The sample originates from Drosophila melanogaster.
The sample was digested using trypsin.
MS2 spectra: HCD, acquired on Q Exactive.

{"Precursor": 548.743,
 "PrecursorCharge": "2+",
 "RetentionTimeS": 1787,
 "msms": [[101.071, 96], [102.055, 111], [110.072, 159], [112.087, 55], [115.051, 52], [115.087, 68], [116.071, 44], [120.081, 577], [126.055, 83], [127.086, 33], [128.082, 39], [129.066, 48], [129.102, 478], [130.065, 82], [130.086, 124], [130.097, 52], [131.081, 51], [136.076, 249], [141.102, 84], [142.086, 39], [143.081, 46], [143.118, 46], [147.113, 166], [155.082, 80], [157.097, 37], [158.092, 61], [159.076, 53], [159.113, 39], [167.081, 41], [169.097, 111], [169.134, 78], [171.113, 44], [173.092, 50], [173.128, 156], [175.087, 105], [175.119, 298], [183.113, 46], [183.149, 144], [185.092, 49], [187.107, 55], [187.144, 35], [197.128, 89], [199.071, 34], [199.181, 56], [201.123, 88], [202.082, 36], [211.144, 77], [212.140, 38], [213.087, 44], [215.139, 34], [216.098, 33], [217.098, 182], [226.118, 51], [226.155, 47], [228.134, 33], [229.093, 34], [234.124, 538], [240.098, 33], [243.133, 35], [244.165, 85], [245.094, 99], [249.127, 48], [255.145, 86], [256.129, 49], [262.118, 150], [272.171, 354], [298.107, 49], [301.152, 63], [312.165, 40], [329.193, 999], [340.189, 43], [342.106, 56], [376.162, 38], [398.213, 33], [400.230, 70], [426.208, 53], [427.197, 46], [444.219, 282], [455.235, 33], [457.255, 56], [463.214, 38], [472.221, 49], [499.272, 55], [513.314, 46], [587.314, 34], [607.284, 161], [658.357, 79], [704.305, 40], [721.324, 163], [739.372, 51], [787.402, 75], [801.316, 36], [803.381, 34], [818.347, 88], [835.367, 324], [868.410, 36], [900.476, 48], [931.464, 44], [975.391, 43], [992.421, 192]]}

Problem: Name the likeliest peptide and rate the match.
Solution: NFNNYN[Deamidated]GPR
Estimated probability: 99%

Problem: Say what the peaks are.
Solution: imm(R-NH3) 112.087; imm(F) 120.081; int(GP-CO) 127.086; imm(Y) 136.076; int(GP) 155.082; y1-NH3 158.092; y1 175.119; int(NN) 229.093; a2 234.124; b2-NH3 245.094; y2-NH3 255.145; b2 262.118; y2 272.171; y3-NH3 312.165; y3 329.193; b3 376.162; y4-H2O 426.208; y4-NH3 427.197; y4 444.219; y5 607.284; y6-NH3 704.305; y6 721.324; y7-NH3 818.347; y7 835.367

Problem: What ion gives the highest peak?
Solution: m/z 329.193 is due to y3, that is, the last 3 residues (GPR), charge 1+.

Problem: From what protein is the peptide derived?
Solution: 5'-3' exoribonuclease 2 homolog (Rat1, Q9VM71), residues 880 to 888.

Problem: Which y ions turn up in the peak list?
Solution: y1, y2, y3, y4, y5, y6 and y7.